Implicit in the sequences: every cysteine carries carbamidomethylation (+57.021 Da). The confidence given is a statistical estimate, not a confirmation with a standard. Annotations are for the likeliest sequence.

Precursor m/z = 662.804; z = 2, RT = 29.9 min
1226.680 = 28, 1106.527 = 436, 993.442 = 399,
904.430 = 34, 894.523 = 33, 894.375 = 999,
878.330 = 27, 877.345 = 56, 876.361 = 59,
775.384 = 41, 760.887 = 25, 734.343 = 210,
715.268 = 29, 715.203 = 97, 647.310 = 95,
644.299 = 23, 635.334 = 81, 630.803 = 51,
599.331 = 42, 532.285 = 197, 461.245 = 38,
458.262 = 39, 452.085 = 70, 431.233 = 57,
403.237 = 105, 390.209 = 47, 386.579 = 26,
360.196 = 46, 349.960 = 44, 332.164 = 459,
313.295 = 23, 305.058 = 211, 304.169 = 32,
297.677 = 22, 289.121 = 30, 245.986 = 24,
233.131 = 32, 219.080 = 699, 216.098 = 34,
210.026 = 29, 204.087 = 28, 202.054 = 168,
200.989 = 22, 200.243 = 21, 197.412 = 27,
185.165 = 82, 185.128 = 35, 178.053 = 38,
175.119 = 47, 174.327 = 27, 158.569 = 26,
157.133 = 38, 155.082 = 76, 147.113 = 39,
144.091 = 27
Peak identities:
m/z 175.119: y1+ +R
m/z 390.209: y3+ +TN
m/z 461.245: y4+ +A
m/z 532.285: y5+ +A
m/z 647.310: y6+ +D
m/z 734.343: y7+ +S
m/z 894.375: y8+ +C
m/z 993.442: y9+ +V
m/z 1106.527: y10+ +L
m/z 219.080: b2+ +AM[+15.9949]
m/z 332.164: b3+ +L
m/z 431.233: b4+ +V
m/z 876.361: y8-H2O+
m/z 877.345: y8-NH3+
m/z 155.082: b2-CH4SO+
m/z 304.169: a3+
m/z 403.237: a4+
m/z 630.803: precursor-CH4SO++
m/z 216.098: int(TN)
m/z 360.196: int(M[+15.9949]LV)
Leading candidate: AM[+15.9949]LVCSDAATNR
Confidence in the match: very high
Mods: oxidation on M2
Elemental formula: C51H89N17O20S2
Calculated mass: 1323.5911 Da
Intensity explained: 72%
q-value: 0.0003
Source protein: Semaphorin-7A (Sema7a, Q9QUR8)
Position in protein: 285-296
Precursor neutral mass: 1323.593 Da
Residues the ladder does not order: A1-M2, T10-N11

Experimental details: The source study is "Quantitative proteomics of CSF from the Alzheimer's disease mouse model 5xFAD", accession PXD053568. Organism of origin: Mus musculus. Sample conditions: material: cerebrospinal fluid. Protein cleavage by trypsin. Instrument and fragmentation method: Q Exactive HF, HCD.